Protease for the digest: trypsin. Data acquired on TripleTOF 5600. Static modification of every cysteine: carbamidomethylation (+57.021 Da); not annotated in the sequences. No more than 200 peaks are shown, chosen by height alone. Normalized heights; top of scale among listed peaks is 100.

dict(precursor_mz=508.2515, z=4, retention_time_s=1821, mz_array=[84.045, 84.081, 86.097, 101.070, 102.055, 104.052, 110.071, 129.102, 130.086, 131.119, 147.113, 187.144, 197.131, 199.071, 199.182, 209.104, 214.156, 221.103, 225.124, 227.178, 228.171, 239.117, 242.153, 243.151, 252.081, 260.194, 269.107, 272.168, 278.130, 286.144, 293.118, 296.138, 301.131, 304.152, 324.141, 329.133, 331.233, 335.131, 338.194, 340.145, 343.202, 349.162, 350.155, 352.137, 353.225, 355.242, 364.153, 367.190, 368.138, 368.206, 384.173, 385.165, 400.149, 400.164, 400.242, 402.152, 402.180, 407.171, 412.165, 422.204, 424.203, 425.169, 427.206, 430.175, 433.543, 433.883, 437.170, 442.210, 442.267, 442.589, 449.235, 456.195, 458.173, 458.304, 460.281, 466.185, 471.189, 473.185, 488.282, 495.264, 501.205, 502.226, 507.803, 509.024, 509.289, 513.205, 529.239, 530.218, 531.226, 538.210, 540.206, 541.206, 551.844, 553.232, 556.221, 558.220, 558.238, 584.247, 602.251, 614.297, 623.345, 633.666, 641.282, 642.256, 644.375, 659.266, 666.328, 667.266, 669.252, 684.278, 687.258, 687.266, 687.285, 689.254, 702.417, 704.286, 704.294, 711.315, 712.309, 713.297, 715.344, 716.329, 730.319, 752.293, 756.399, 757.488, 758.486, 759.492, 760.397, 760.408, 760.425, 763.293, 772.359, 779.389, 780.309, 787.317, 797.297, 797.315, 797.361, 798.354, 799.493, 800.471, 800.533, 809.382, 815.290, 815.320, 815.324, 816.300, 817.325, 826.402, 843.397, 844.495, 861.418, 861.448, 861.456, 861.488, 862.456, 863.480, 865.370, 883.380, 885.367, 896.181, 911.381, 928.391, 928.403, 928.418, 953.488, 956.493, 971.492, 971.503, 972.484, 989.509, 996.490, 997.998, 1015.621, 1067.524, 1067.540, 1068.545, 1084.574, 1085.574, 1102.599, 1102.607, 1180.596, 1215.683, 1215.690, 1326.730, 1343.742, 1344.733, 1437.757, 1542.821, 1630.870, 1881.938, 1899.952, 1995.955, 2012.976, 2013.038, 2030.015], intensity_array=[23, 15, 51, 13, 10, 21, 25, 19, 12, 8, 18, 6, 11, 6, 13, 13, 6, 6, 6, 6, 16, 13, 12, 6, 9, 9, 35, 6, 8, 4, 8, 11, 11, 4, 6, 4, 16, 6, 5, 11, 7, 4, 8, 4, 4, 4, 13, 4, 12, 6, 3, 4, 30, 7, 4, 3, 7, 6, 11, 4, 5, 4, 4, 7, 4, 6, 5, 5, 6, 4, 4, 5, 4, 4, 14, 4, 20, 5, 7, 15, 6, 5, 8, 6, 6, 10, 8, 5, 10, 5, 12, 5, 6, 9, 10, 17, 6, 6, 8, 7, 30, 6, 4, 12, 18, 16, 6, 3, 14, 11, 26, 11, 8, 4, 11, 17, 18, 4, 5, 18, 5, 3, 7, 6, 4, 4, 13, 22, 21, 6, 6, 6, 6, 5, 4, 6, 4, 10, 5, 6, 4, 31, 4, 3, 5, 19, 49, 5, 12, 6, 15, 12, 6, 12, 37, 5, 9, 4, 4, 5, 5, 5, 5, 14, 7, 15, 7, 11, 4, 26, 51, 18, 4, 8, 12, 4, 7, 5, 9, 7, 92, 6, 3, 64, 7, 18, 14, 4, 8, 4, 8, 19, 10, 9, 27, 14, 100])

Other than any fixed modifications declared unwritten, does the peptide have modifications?
None to report.

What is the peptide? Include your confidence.
1. MMHASEQLLQTHYEALK	98%

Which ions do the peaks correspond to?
[(84.05, "immonium E-H2O"), (84.08, "immonium K-NH3"), (86.10, "immonium L/I"), (101.07, "immonium Q"), (102.06, "immonium E"), (104.05, "immonium M"), (110.07, "immonium H"), (129.10, "y1-H2O"), (130.09, "y1-NH3"), (147.11, "y1"), (199.18, "internal LL-CO"), (209.10, "internal HA"), (214.16, "internal QL-CO"), (221.10, "internal TH-H2O"), (227.18, "internal LL"), (239.12, "internal TH"), (242.15, "internal QL"), (260.19, "y2"), (269.11, "internal MH"), (278.13, "internal HAS-H2O"), (293.12, "internal YE"), (296.14, "internal HAS"), (301.13, "internal HY"), (331.23, "y3"), (335.13, "b6-H2O(2+)"), (340.15, "internal MHA"), (343.20, "internal LQT"), (355.24, "internal QLL"), (364.15, "internal YEA"), (368.21, "y9(3+)"), (384.17, "internal THY-H2O"), (400.15, "b3"), (402.18, "internal THY"), (412.17, "internal HYE-H2O"), (430.18, "internal HYE"), (442.27, "y4-H2O"), (456.20, "b8-NH3(2+)"), (460.28, "y4"), (471.19, "b4"), (495.26, "y8(2+)"), (501.21, "internal HYEA"), (530.22, "a5"), (531.23, "internal THYE"), (540.21, "b5-H2O"), (541.21, "b5-H2O 13C"), (558.22, "b5"), (623.35, "y5"), (633.67, "y16(3+)"), (659.27, "a6"), (669.25, "b6-H2O"), (687.26, "b6"), (760.40, "y6"), (787.32, "a7"), (797.32, "b7-H2O"), (815.32, "b7"), (861.45, "y7"), (862.46, "y7 13C"), (911.38, "b8-NH3"), (928.40, "b8"), (971.50, "y8-H2O"), (972.48, "y8-NH3"), (989.51, "y8"), (1084.57, "y9-H2O"), (1085.57, "y9-H2O 13C"), (1102.60, "y9"), (1215.68, "y10"), (1326.73, "y11-NH3"), (1343.74, "y11"), (1344.73, "y11 13C"), (1542.82, "y13-NH3"), (1630.87, "y14"), (1881.94, "y16-NH3"), (2030.02, "p")]

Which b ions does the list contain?
b3, b4, b5, b6, b7 and b8.

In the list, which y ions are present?
y1, y2, y3, y4, y5, y6, y7, y8, y9, y10, y11, y14 and y16.